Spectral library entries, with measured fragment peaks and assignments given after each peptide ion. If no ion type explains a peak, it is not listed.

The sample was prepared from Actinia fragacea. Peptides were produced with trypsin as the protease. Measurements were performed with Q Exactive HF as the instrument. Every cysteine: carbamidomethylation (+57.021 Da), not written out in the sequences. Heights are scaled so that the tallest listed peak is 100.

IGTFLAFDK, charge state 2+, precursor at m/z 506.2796
120.080 : 97 <immonium F>
129.102 : 50 <y1-H2O>
130.086 : 26 <y1-NH3>
143.117 : 32 <a2>
147.112 : 41 <y1>
157.133 : 6 <int. LA-CO>
159.076 : 8 <int. GT>
171.112 : 62 <b2>
185.127 : 13 <int. LA>
221.128 : 32 <int. TF-CO>
231.111 : 5 <int. TF-H2O>
233.164 : 15 <int. FL-CO>
235.105 : 17 <int. FD-CO>
244.128 : 8 <y2-H2O>
244.164 : 5 <a3>
249.122 : 21 <int. TF>
254.149 : 12 <b3-H2O>
261.158 : 15 <int. FL>
262.138 : 45 <y2>
263.102 : 9 <int. FD>
272.158 : 15 <b3>
288.133 : 29 <int. GTF-H2O>
306.143 : 16 <int. GTF>
332.195 : 18 <int. FLA>
334.138 : 6 <int. AFD>
362.206 : 8 <int. TFL>
391.196 : 6 <y3-H2O>
391.232 : 11 <a4>
401.216 : 10 <b4-H2O>
409.205 : 68 <y3>
419.226 : 11 <b4>
440.729 : 33 <y8-H2O^2>
447.221 : 10 <int. LAFD>
480.243 : 80 <y4>
497.269 : 6 <prec-H2O^2>
593.326 : 77 <y5>
740.393 : 46 <y6>
841.441 : 36 <y7>
880.450 : 40 <y8-H2O>
898.463 : 100 <y8>
Reliability: firm

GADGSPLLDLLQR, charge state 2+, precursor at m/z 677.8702
101.071 : 30 <a2>
129.065 : 37 <b2>
175.118 : 25 <y1>
242.076 : 6 <int. DGS-H2O>
244.092 : 31 <b3>
260.087 : 9 <int. DGS>
301.113 : 6 <b4>
303.176 : 14 <y2>
324.227 : 18 <int. PLL>
360.151 : 14 <a5>
370.134 : 18 <b5-H2O>
388.144 : 19 <b5>
416.259 : 12 <y3>
439.253 : 10 <int. PLLD>
484.298 : 13 <y8^2>
529.342 : 35 <y4>
644.370 : 32 <y5>
757.454 : 32 <y6>
870.536 : 12 <y7>
967.588 : 100 <y8>
1054.620 : 10 <y9>
Reliability: firm